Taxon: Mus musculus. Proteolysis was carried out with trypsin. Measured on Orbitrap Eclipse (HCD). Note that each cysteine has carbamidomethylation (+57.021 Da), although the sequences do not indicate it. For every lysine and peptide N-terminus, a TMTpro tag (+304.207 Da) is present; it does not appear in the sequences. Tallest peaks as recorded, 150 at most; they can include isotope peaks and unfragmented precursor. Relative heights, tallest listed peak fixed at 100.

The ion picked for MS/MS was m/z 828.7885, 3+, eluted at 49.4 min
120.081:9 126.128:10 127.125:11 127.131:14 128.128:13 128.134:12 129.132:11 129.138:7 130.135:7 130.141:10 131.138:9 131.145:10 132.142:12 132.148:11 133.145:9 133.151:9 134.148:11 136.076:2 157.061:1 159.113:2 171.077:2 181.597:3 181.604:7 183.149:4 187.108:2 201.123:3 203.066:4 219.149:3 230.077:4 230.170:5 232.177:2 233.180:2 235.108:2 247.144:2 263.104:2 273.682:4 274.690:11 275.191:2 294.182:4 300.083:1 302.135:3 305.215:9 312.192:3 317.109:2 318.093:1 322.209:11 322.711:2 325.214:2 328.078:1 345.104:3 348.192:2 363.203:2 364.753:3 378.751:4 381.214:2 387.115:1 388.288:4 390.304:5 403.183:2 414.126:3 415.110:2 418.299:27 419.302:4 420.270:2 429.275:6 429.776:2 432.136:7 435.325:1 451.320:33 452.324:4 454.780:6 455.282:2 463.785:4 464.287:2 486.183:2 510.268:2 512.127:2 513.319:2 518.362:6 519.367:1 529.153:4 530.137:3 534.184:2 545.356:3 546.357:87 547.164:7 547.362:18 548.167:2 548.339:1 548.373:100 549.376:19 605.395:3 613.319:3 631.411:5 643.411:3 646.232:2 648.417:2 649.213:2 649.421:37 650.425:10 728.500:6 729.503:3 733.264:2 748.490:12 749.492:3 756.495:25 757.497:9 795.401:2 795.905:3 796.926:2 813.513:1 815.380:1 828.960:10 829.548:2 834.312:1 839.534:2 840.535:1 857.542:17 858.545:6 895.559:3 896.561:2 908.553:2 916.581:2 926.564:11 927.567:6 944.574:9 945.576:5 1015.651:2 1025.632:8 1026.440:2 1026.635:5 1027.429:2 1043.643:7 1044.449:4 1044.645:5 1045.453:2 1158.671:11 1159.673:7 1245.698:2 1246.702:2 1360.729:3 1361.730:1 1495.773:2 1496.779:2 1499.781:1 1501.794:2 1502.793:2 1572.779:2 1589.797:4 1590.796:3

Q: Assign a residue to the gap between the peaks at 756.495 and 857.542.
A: The step is 101.047; threonine (T) has residue mass 101.048 and matches it.

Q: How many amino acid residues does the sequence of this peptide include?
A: It contains 17 residues.

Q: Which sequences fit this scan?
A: LQPLTSVDSDNDFVTPK, almost certain

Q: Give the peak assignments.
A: y1 451.320 | y2 548.373 | y2++ 274.690 | y3 649.421 | y3++ 325.214 | y4 748.490 | y5 895.559 | b1 418.299 | b2 546.357 | b3 643.411 | b4 756.495 | b5 857.542 | b6 944.574 | b7 1043.643 | b8 1158.671 | b9 1245.698 | b10 1360.729 | b12 1589.797 | y3-H2O 631.411 | b5-H2O 839.534 | b6-H2O 926.564 | b7-H2O 1025.632 | b12-NH3 1572.779 | a1 390.304 | a2 518.362 | a4 728.500 | a5 829.548 | a6 916.581 | a7 1015.651 | SV-CO internal 159.113 | SV internal 187.108 | VT internal 201.123 | DS internal 203.066 | FV-CO internal 219.149 | DN internal 230.077 | DF-CO internal 235.108 | FV internal 247.144 | DF internal 263.104 | PLT-H2O internal 294.182 | DSD-H2O internal 300.083 | SVD internal 302.135 | PLT internal 312.192 | SDN internal 317.109 | DSD internal 318.093 | DND internal 345.104 | FVT internal 348.192 | TSVD internal 403.183 | DSDN internal 432.136 | PLTSVD internal 613.319 | imm. F 120.081 | cleaved tag 305.215 | reporter ion 126.128 | reporter ion 127.125 | reporter ion 127.131 | reporter ion 128.128 | reporter ion 128.134 | reporter ion 129.132 | reporter ion 129.138 | reporter ion 130.135 | reporter ion 130.141 | reporter ion 131.138 | reporter ion 131.145 | reporter ion 132.142 | reporter ion 132.148 | reporter ion 133.145 | reporter ion 133.151 | reporter ion 134.148 | y2++ M+1 275.191 | b1 M+1 419.302 | y1 M+1 452.324 | a2 M+1 519.367 | b2 M+1 547.362 | y2 M+1 549.376 | y3 M+1 650.425 | a4 M+1 729.503 | y4 M+1 749.492 | b4 M+1 757.497 | b5-H2O M+1 840.535 | b5 M+1 858.545 | y5 M+1 896.561 | b6-H2O M+1 927.567 | b6 M+1 945.576 | b7-H2O M+1 1026.635 | b7 M+1 1044.645 | b8 M+1 1159.673 | b9 M+1 1246.702 | b10 M+1 1361.730 | b12 M+1 1590.796

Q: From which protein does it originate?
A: Condensin complex subunit 1 (Ncapd2, Q8K2Z4), residues 1315 to 1331.

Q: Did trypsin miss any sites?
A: No.

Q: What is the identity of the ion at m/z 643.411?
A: The ion b3 accounts for m/z 643.411: the first 3 residues (LQP), charge 1+.

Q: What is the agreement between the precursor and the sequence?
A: Using the theoretical m/z of 828.7874, one obtains an error of +1.3 ppm.